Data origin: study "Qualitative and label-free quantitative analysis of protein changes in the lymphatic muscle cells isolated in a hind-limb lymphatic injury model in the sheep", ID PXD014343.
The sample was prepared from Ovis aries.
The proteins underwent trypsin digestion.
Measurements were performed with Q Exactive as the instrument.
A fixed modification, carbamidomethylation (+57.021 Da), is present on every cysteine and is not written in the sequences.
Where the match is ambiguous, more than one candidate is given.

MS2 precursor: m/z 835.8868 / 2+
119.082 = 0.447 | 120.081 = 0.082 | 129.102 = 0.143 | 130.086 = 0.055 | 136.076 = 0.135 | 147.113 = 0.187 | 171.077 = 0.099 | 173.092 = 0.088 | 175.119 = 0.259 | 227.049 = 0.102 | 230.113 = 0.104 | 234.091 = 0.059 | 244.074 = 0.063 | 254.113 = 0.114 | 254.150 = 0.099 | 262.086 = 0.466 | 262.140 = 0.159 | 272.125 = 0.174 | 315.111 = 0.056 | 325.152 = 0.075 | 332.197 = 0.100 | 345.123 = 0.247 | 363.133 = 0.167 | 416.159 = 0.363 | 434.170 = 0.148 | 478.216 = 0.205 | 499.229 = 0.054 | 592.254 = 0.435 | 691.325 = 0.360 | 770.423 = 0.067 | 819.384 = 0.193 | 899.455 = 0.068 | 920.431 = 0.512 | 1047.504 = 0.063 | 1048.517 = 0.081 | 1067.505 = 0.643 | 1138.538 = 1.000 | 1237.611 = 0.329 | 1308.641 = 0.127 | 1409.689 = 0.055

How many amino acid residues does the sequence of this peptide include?
Number of residues: 15.

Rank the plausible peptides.
TCTAVAFTQVNSEDK [0.99]

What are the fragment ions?
1138.538 y10+
1067.505 y9+
920.431 y8+
262.086 b2+
592.254 y5+
416.159 b4-H2O+
691.325 y6+
1237.611 y11+
345.123 b3-H2O+
478.216 y4+
819.384 y7+
147.113 y1+
363.133 b3+
262.140 y2+
434.170 b4+
129.102 y1-H2O+
1308.641 y12+
230.113 internal-TQ
173.092 internal-TA
120.081 immonium F
244.074 b2-H2O+
234.091 a2+
1409.689 y13+
130.086 y1-NH3+

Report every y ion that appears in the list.
y1, y2, y4, y5, y6, y7, y8, y9, y10, y11, y12 and y13.

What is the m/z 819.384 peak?
What appears at m/z 819.384 is y7+, namely the last 7 residues (QVNSEDK), charge 1+.

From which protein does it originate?
Ribosomal protein L7a (RPL7A, A0AC11EDA6), residues 260 to 274; the same sequence is also encoded elsewhere (other genes: 3).